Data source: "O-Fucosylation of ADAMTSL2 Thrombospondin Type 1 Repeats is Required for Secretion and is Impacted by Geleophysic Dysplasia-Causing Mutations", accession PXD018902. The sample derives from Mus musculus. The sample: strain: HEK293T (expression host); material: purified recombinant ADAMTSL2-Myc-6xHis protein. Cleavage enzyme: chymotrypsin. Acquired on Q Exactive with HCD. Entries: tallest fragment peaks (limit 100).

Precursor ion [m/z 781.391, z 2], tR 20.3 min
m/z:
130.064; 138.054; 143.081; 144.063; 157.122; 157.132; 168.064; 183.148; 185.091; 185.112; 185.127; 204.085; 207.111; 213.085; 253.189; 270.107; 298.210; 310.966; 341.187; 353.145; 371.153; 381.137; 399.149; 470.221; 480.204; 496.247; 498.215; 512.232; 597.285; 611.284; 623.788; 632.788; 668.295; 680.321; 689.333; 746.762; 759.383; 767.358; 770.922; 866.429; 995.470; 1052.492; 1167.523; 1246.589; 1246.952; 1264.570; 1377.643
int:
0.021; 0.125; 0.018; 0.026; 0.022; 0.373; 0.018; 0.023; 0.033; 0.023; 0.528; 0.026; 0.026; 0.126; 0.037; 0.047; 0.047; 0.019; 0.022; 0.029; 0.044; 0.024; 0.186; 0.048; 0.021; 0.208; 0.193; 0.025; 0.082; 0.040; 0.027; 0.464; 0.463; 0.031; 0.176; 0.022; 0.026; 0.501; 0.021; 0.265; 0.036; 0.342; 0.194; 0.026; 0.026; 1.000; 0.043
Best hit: AILPDGEVVGDSARY (confident, 99%)
PTMs: none
Chemical formula: C68H108N18O24
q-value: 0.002
Source protein: Alpha-2-macroglobulin (A2M, Q7SIH1)
Location: 544-558
Order not fixed by the main ion series: A1-I2, G10-D11, S12-Y15
Fragment matches:
mz,ion
496.247,y4
668.295,y6
767.358,y7
866.429,y8
995.470,y9
1052.492,y10
1167.523,y11
1264.570,y12
632.788,y12^2+
1377.643,y13
689.333,y13^2+
185.127,b2
298.210,b3
623.788,y12-H2O^2+
680.321,y13-H2O^2+
157.132,a2
185.091,internal PD-CO
213.085,internal PD
270.107,internal PDG
399.149,internal PDGE
498.215,internal PDGEV
597.285,internal PDGEVV